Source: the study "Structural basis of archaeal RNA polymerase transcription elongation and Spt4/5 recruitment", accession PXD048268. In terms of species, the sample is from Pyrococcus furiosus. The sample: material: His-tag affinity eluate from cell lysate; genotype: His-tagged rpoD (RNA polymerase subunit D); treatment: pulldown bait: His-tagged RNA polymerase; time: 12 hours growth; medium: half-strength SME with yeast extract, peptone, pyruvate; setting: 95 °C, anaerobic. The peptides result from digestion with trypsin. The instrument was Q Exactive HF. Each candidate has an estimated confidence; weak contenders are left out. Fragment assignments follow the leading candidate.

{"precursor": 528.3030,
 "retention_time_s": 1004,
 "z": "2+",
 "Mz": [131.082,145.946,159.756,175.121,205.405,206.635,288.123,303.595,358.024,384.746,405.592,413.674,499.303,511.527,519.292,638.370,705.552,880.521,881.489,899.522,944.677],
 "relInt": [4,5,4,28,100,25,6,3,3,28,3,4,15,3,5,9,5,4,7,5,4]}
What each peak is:
131.082,a2
175.121,y1
288.123,b3
384.746,y7^2
499.303,y5
519.292,precursor-H2O^2
638.370,y6-NH3
880.521,y8-NH3
881.489,b9
Top hit: GTEIRGPVAR [fairly high]
PTMs: none
Formula: C44H78N16O14
Precursor mass error: +2.9 ppm
Explained intensity: 39%
Cleavages seen: 3 of 9
Species: Pyrococcus furiosus
Precursor neutral mass: 1054.591 Da
Residues the ladder does not order: G1-E3, I4-R5, G6-A9